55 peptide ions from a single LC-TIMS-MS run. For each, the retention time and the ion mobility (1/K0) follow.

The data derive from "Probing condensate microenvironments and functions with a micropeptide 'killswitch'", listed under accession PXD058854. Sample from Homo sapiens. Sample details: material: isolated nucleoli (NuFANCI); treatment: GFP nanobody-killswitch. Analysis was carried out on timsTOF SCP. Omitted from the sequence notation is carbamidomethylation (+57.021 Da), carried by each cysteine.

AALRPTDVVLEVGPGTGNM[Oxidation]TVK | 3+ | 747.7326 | 37.7 min | 0.998
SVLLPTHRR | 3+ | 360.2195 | 15.1 min | 0.656
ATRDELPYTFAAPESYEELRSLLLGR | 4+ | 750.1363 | 59.1 min | 0.945
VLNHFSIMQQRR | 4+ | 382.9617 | 24.8 min | 0.724
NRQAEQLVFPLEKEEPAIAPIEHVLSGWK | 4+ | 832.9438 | 56.0 min | 1.034
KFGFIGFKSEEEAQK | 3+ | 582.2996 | 30.5 min | 0.866
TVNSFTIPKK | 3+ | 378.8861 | 21.9 min | 0.675
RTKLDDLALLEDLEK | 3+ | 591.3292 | 44.4 min | 0.860
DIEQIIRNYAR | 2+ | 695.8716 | 42.8 min | 1.000
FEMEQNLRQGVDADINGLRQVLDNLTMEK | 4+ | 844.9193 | 62.1 min | 1.037
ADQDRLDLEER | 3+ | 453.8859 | 19.3 min | 0.744
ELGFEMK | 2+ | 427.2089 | 30.0 min | 0.784
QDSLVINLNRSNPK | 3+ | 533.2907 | 28.9 min | 0.816
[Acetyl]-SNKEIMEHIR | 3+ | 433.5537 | 21.7 min | 0.710
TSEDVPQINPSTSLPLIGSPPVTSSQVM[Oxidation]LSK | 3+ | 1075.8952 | 51.5 min | 1.119
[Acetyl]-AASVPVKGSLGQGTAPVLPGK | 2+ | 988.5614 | 38.0 min | 1.174
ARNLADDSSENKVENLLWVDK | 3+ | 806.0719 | 38.6 min | 0.956
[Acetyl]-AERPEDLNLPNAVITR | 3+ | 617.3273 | 40.5 min | 0.904
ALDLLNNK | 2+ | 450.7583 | 29.5 min | 0.789
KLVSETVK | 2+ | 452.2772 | 12.8 min | 0.811
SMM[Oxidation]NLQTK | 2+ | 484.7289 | 21.2 min | 0.817
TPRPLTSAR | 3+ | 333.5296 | 12.5 min | 0.681
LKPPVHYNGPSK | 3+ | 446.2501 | 16.4 min | 0.814
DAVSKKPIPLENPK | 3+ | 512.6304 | 19.2 min | 0.802
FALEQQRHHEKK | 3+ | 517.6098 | 11.2 min | 0.772
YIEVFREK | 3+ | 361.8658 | 25.1 min | 0.689
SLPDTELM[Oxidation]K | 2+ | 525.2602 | 21.8 min | 0.839
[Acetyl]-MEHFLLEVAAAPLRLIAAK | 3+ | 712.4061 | 64.4 min | 0.989
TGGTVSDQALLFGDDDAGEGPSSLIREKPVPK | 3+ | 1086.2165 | 41.7 min | 1.199
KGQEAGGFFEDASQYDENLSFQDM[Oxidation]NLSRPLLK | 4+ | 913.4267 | 46.2 min | 1.051
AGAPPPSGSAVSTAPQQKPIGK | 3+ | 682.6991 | 17.7 min | 0.909
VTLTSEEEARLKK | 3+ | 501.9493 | 18.1 min | 0.759
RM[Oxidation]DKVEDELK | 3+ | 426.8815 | 12.9 min | 0.739
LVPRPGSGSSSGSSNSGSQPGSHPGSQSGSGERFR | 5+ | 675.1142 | 14.6 min | 0.930
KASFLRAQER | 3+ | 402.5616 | 13.3 min | 0.728
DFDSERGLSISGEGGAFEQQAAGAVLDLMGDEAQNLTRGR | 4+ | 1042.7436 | 62.3 min | 1.265
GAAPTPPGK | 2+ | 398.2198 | 11.7 min | 0.690
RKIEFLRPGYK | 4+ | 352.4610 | 20.0 min | 0.709
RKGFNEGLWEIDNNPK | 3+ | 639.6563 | 30.9 min | 0.852
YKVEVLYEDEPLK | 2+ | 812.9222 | 35.0 min | 1.120
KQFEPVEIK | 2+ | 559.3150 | 23.1 min | 0.907
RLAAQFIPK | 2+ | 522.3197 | 26.1 min | 0.874
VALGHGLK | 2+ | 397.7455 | 15.8 min | 0.788
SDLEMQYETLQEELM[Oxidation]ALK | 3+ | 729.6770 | 56.3 min | 0.942
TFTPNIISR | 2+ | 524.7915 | 31.9 min | 0.853
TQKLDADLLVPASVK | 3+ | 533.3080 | 37.2 min | 0.838
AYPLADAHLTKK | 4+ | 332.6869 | 20.4 min | 0.675
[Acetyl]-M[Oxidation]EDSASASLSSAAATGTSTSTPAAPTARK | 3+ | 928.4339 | 27.2 min | 1.123
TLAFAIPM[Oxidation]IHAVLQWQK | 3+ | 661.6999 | 54.9 min | 0.839
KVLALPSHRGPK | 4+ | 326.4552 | 14.2 min | 0.666
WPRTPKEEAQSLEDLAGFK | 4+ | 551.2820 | 42.8 min | 0.834
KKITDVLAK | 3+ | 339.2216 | 18.0 min | 0.669
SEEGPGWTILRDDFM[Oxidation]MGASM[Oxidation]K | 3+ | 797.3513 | 46.7 min | 0.915
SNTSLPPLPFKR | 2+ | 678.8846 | 35.6 min | 0.953
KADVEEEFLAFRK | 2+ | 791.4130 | 34.7 min | 1.063